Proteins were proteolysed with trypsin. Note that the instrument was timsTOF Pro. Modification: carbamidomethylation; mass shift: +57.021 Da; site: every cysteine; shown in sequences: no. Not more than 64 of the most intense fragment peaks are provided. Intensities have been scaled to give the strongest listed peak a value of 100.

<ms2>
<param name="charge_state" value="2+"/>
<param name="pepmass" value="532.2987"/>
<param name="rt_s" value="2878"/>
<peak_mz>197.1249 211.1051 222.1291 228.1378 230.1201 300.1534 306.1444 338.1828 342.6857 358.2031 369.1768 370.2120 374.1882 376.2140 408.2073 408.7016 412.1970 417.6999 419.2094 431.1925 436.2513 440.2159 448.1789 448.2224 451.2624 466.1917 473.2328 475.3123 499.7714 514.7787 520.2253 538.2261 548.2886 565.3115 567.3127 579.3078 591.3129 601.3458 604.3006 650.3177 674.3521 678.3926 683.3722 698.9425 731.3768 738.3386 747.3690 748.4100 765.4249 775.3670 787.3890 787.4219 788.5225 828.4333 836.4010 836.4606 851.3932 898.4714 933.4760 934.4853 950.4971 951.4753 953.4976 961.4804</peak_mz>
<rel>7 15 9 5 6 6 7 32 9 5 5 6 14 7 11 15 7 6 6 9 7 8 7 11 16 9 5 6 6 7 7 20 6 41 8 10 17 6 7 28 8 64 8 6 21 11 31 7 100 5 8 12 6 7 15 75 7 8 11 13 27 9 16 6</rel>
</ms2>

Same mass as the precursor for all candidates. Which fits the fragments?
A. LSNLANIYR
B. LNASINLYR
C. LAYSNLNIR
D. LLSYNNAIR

B

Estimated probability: 0.99
Peak assignments: 211.1051 -> b2-NH3, 228.1378 -> b2, 338.1828 -> y2, 369.1768 -> b4-NH3, 451.2624 -> y3, 548.2886 -> y4-NH3, 565.3115 -> y4, 678.3926 -> y5, 748.4100 -> y6-NH3, 765.4249 -> y6, 836.4606 -> y7, 933.4760 -> y8-NH3, 950.4971 -> y8